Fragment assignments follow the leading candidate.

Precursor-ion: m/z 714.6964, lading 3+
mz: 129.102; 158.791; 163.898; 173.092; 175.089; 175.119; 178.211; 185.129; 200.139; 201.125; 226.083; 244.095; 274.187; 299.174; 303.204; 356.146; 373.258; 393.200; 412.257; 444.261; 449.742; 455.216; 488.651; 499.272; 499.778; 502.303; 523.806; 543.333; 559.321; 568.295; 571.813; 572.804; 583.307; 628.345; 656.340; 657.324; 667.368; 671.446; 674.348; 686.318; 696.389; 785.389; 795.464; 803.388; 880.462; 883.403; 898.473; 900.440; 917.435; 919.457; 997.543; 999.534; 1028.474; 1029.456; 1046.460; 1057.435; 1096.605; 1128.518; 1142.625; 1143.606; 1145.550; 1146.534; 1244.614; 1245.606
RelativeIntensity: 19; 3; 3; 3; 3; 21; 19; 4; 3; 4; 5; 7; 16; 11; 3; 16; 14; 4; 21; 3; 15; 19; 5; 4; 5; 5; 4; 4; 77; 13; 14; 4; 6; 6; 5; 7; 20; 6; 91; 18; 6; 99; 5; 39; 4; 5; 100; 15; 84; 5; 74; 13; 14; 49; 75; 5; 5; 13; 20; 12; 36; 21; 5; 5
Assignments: 175.089 -> a2; 175.119 -> y1; 200.139 -> internal AK; 226.083 -> internal EN-H2O; 244.095 -> internal EN; 274.187 -> y2; 356.146 -> internal PEE; 373.258 -> y3; 393.200 -> b7++; 449.742 -> b8++; 455.216 -> internal PEEV; 499.272 -> b9++; 499.778 -> b9++ iso1; 502.303 -> y4; 559.321 -> y5; 568.295 -> internal PEEVL; 656.340 -> y6-H2O; 657.324 -> y6-NH3; 667.368 -> internal PEEVLV; 674.348 -> y6; 686.318 -> b6; 785.389 -> b7; 803.388 -> y7; 880.462 -> b8-H2O; 898.473 -> b8; 917.435 -> y8; 997.543 -> b9; 1028.474 -> y9-H2O; 1029.456 -> y9-NH3; 1046.460 -> y9; 1096.605 -> b10; 1128.518 -> y10-NH3; 1145.550 -> y10; 1244.614 -> y11
Best candidate: MAKPEEVLVVENEN[Deamidated]GEVVR 99%
PTMs: deamidation on N14
Intensity explained: 79%
Order taken from the database: M1-E6

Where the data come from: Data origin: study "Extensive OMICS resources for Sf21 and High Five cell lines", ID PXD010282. Species listed for the study: Spodoptera frugiperda and Trichoplusia ni. Experimental condition: strain: High Five; material: cells; extract: tryptic peptides, high pH reversed-phase prefractionated; method: MaxQuant Andromeda peak list, HCD FTMS. The enzyme used for digestion was trypsin. Charge deconvolution was applied to those fragments whose charge was readable.